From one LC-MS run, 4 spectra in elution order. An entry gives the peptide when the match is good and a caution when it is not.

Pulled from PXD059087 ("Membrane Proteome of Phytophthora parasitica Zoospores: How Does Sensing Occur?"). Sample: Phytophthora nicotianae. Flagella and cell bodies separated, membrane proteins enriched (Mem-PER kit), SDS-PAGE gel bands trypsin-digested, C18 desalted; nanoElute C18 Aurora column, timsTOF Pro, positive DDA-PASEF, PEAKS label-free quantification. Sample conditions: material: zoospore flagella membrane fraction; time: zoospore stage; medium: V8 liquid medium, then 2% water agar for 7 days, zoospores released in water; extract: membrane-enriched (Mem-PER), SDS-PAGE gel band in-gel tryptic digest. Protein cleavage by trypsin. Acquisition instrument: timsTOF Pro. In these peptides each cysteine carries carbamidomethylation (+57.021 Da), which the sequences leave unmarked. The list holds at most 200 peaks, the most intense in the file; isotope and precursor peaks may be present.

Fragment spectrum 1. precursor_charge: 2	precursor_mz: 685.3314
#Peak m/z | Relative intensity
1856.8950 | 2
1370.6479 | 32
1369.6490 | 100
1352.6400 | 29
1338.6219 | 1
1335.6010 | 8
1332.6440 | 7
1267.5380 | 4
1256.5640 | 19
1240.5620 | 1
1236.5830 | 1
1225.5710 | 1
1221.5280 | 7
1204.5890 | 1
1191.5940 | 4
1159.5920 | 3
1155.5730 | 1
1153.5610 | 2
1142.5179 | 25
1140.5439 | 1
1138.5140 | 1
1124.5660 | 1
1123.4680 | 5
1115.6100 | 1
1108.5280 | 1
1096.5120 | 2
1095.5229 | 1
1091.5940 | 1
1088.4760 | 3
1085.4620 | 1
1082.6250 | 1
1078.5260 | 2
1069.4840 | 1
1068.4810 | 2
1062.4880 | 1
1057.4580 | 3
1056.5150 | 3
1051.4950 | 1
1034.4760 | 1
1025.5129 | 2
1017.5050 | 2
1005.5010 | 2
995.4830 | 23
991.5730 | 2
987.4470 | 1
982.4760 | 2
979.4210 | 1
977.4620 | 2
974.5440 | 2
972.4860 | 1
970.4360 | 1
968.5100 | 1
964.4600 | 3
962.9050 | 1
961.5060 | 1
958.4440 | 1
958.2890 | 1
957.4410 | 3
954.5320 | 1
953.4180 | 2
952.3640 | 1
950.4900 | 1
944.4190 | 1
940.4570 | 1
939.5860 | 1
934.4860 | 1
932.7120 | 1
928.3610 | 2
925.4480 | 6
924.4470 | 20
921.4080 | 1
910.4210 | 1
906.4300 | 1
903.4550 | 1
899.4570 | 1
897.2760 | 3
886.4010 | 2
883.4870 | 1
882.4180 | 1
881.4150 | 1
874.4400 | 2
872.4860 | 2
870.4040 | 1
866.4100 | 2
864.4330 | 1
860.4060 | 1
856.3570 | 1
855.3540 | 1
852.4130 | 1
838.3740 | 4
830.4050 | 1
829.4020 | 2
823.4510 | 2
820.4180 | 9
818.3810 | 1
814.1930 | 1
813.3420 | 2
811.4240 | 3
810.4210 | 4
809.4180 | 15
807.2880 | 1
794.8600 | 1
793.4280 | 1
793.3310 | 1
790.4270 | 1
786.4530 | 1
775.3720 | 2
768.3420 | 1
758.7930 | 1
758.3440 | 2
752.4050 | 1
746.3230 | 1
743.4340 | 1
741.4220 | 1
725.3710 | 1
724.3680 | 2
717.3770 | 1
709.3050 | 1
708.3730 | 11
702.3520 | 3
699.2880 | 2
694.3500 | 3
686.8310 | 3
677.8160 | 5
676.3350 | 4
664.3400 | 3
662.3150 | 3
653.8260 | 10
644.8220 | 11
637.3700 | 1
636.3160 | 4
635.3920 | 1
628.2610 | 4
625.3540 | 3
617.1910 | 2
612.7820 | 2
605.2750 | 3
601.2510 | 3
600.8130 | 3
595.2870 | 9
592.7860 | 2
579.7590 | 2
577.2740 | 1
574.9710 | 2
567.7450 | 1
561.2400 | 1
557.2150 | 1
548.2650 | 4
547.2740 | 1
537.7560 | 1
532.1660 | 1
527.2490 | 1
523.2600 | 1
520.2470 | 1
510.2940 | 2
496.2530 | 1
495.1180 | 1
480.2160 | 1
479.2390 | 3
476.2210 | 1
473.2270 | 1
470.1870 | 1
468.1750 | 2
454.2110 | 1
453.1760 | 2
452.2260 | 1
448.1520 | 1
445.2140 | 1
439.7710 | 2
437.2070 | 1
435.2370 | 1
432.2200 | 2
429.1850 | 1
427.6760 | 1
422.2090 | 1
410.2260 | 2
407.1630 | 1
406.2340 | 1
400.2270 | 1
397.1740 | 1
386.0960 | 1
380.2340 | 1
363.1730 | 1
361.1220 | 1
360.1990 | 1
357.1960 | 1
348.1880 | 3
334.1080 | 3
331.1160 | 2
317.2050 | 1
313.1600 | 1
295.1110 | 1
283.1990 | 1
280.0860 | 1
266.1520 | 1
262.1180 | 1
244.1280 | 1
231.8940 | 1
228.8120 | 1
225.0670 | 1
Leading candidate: LNM[Oxidation]ADTLYDAAR
Match confidence: high, 99%
Modified residues: oxidation on M3
Molecular formula: C57H92N16O21S
Theoretical neutral mass: 1368.6344 Da
Cleavages seen: 8 of 11
Assigned peaks: 334.1080 = M[Oxidation]AD internal, 429.1850 = b4-NH3+, 432.2200 = y4+, 448.1520 = NM[Oxidation]AD internal, 454.2110 = y8-NH3++, 561.2400 = b5+, 577.2740 = y5-H2O+, 595.2870 = y5+, 708.3730 = y6+, 758.3440 = b7-NH3+, 775.3720 = b7+, 809.4180 = y7+, 810.4210 = y7+ 13C, 811.4240 = y7+ 13C2, 874.4400 = b8-CH4SO+, 906.4300 = y8-H2O+, 921.4080 = b8-NH3+, 924.4470 = y8+, 925.4480 = y8+ 13C, 995.4830 = y9+, 1078.5260 = y10-CH4SO+, 1142.5179 = y10+, 1256.5640 = y11+, 1369.6490 = precursor+, 1370.6479 = precursor+ 13C

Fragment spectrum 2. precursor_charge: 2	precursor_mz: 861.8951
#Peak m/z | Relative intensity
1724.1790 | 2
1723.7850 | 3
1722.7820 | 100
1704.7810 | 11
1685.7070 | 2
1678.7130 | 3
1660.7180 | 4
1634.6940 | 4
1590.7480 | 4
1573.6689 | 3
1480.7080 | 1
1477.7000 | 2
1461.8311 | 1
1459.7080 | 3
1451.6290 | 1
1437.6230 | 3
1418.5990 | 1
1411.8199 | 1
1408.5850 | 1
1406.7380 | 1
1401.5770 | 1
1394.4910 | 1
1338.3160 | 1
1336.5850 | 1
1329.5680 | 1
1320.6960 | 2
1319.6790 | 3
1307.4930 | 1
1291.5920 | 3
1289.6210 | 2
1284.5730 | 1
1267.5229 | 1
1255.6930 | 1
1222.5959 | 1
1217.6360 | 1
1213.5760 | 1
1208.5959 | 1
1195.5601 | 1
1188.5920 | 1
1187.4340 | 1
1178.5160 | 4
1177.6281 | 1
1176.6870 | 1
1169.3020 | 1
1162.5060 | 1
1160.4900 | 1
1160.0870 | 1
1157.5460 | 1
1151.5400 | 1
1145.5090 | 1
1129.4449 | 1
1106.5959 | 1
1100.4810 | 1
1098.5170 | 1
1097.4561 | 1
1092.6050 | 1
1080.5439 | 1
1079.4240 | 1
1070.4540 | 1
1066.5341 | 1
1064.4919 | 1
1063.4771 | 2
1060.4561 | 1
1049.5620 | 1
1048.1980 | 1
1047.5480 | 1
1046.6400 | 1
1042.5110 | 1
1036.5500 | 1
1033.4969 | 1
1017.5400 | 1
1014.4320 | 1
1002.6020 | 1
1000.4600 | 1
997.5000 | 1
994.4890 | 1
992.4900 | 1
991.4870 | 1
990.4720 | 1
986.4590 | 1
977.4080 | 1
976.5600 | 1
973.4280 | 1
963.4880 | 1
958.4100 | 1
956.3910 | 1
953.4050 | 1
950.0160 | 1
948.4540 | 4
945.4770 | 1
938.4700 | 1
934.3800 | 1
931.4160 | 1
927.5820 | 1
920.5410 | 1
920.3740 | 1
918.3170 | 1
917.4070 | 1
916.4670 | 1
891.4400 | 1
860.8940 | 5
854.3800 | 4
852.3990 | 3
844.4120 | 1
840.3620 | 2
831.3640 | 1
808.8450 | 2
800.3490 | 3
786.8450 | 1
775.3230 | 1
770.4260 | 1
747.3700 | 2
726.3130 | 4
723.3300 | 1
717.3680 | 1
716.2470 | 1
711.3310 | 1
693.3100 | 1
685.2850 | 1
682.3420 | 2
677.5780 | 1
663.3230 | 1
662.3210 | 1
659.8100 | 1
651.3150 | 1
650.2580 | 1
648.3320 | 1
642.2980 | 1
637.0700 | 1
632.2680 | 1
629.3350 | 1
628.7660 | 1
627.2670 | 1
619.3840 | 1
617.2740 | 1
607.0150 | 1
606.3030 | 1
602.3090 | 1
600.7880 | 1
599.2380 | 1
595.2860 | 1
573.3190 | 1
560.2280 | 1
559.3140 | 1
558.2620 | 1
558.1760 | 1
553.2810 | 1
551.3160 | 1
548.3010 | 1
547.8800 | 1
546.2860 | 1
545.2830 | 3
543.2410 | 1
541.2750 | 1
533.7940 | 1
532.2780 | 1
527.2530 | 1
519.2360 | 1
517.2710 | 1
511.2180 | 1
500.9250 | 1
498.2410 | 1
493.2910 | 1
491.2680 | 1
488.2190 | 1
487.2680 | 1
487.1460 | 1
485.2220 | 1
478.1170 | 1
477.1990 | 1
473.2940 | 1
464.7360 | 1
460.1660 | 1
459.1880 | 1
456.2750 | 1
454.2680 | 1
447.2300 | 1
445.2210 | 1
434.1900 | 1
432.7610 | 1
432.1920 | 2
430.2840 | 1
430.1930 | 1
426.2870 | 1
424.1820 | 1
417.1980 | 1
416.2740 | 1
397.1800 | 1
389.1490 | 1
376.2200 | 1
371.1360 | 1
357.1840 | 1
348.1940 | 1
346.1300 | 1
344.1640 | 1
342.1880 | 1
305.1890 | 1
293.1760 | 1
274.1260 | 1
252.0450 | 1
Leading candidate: TGLCIDDGGSWNAAGTK
Match confidence: fairly high, 90%
Modified residues: only the fixed ones
Molecular formula: C71H111N21O27S
Theoretical neutral mass: 1721.7679 Da
Cleavages seen: 10 of 16
Assigned peaks: 376.2200 = y4+, 432.1920 = b4+, 545.2830 = b5+, 546.2860 = b5+ 13C, 642.2980 = b6-H2O+, 726.3130 = y14++, 747.3700 = y7+, 775.3230 = b7+, 891.4400 = y9+, 931.4160 = y10-NH3+, 948.4540 = y10+, 958.4100 = b10-H2O+, 1063.4771 = y11+, 1160.4900 = y12-H2O+, 1162.5060 = b11+, 1178.5160 = y12+, 1291.5920 = y13+, 1329.5680 = b13-H2O+, 1401.5770 = b14-NH3+, 1418.5990 = b14+, 1451.6290 = y14+, 1722.7820 = precursor+, 1723.7850 = precursor+ 13C

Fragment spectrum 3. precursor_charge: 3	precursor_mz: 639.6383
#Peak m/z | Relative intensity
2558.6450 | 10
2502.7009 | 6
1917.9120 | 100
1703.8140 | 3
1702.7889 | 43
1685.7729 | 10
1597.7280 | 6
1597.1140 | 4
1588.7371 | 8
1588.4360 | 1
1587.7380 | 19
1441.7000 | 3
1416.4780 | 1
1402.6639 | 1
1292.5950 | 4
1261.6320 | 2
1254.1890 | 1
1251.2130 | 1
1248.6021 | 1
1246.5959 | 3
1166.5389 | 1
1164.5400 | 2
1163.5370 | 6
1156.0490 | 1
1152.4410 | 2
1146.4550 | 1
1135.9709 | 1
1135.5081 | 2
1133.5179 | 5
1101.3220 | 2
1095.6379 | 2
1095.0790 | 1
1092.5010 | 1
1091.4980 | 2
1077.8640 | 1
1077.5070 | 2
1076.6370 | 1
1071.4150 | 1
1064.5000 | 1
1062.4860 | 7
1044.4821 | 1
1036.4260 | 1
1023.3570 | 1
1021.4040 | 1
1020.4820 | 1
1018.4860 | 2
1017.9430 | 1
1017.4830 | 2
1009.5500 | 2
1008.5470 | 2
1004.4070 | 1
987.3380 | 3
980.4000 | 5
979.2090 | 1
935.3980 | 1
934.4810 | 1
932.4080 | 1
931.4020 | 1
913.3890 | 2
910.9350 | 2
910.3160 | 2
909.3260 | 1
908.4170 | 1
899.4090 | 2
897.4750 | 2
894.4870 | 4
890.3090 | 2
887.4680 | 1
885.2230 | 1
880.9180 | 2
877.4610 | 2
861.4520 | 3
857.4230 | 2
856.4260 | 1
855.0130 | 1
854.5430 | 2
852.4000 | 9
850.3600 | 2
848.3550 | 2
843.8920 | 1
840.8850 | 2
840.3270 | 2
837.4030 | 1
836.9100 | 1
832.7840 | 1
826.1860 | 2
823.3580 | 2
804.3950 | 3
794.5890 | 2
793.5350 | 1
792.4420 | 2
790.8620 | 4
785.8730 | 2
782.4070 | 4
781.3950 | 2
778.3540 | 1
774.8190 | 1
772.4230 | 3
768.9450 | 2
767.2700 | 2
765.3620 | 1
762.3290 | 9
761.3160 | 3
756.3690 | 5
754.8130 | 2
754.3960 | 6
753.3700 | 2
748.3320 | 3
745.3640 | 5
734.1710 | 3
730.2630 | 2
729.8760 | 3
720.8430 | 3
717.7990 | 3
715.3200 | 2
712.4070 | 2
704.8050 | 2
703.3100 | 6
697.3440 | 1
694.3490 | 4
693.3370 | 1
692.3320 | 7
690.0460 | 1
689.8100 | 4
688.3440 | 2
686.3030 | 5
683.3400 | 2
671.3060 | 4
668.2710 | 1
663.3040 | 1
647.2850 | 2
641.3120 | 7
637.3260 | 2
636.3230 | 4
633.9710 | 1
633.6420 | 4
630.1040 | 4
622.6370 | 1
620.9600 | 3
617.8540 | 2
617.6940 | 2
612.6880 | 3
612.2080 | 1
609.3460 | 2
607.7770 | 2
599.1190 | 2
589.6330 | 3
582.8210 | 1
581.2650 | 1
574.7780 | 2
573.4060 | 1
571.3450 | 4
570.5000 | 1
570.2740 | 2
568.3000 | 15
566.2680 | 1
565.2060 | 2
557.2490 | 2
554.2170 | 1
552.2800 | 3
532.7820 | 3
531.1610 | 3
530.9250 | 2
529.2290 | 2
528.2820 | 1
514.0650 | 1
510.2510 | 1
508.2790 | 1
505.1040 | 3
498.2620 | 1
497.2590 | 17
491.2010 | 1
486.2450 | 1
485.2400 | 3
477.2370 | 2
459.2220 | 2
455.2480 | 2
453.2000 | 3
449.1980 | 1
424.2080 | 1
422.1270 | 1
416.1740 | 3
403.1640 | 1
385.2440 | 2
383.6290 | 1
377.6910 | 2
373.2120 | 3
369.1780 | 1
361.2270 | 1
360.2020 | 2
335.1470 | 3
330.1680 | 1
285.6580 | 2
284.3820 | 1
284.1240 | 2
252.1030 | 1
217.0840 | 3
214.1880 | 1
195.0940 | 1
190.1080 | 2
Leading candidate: TIDFGHIDYTWAHNAR
Match confidence: high, 99%
Modified residues: none
Molecular formula: C87H121N25O25
Theoretical neutral mass: 1915.8965 Da
Cleavages seen: 13 of 15
Assigned peaks: 330.1680 = b3+, 360.2020 = y3+, 369.1780 = y6-NH3++, 377.6910 = y6++, 459.2220 = b4-H2O+, 477.2370 = b4+, 497.2590 = y4+, 498.2620 = y4+ 13C, 568.3000 = y5+, 633.6420 = precursor-H2O+++, 633.9710 = precursor-H2O+++ 13C, 671.3060 = b6+, 683.3400 = y11-H2O++, 692.3320 = y11++, 720.8430 = y12++, 785.8730 = y13-NH3++, 837.4030 = y7-H2O+, 899.4090 = b8+, 908.4170 = y15++, 1044.4821 = b9-H2O+, 1062.4860 = b9+, 1133.5179 = y9+, 1163.5370 = b10+, 1164.5400 = b10+ 13C, 1246.5959 = y10+, 1402.6639 = b12-H2O+, 1587.7380 = y13+, 1588.7371 = y13+ 13C, 1685.7729 = y14-NH3+, 1702.7889 = y14+

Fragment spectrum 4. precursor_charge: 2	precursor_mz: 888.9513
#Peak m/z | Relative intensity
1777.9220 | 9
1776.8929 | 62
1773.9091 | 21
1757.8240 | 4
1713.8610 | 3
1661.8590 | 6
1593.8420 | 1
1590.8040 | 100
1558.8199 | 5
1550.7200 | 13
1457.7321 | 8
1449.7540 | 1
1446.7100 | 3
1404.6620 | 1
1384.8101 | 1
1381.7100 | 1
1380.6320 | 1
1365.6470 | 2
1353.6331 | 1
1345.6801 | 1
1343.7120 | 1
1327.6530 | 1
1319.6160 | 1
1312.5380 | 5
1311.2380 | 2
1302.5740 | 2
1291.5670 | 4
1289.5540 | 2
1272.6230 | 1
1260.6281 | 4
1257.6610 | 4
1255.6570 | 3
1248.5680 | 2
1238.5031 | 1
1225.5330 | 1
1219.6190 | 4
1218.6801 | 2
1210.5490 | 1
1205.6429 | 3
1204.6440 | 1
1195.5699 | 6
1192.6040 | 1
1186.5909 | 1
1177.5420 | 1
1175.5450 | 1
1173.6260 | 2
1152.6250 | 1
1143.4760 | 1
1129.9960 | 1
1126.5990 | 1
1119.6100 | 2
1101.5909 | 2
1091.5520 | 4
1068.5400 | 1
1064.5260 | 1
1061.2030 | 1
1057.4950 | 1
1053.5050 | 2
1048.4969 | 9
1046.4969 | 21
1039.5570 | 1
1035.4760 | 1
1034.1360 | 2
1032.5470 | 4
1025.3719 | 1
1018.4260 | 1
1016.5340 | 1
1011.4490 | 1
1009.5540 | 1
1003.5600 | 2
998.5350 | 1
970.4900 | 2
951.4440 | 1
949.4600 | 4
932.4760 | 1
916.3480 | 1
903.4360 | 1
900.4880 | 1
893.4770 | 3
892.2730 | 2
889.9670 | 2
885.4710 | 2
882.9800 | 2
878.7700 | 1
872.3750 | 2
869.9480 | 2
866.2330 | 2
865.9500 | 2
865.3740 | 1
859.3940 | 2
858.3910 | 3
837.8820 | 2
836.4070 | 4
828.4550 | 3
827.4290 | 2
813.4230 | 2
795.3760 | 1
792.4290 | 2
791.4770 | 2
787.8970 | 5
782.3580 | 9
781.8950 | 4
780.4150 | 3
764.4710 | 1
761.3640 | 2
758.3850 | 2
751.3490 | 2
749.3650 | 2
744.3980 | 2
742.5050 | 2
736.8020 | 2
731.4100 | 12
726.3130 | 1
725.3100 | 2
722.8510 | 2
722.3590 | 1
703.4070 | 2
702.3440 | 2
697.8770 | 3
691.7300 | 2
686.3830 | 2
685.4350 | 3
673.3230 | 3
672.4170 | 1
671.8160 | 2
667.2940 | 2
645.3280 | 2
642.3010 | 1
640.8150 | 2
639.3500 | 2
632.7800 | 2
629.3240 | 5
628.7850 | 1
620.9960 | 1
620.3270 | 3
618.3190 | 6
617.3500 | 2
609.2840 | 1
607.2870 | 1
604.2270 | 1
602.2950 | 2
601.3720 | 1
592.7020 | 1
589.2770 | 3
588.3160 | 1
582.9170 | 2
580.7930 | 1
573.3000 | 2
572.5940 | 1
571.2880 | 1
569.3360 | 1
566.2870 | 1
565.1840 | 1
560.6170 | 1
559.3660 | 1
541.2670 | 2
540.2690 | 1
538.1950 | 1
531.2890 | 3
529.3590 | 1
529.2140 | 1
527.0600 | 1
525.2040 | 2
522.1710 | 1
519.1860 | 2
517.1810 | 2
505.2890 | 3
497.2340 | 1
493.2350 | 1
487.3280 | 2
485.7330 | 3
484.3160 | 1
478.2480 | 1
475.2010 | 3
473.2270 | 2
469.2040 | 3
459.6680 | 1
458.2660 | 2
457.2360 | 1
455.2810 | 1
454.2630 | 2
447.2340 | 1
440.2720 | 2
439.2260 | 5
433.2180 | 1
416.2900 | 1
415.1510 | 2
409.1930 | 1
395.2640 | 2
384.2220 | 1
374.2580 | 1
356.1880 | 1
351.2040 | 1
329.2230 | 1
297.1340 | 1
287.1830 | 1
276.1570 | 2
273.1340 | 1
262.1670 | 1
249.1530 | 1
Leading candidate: ILFLDEPSTGMDPVSR
Match confidence: low, 45%
Other contenders: IIFLDEPSTGMDPVSR, low, 45%
Mass alone cannot separate the I and L versions.
Assigned peaks, taking the likeliest candidate: 487.3280 = b4+, 573.3000 = y5+, 703.4070 = a6+, 731.4100 = b6+, 761.3640 = y7+, 828.4550 = b7+, 998.5350 = b9-H2O+, 1016.5340 = b9+, 1046.4969 = y10+, 1175.5450 = y11+, 1186.5909 = b11-H2O+, 1319.6160 = b12+, 1550.7200 = y14+, 1776.8929 = precursor+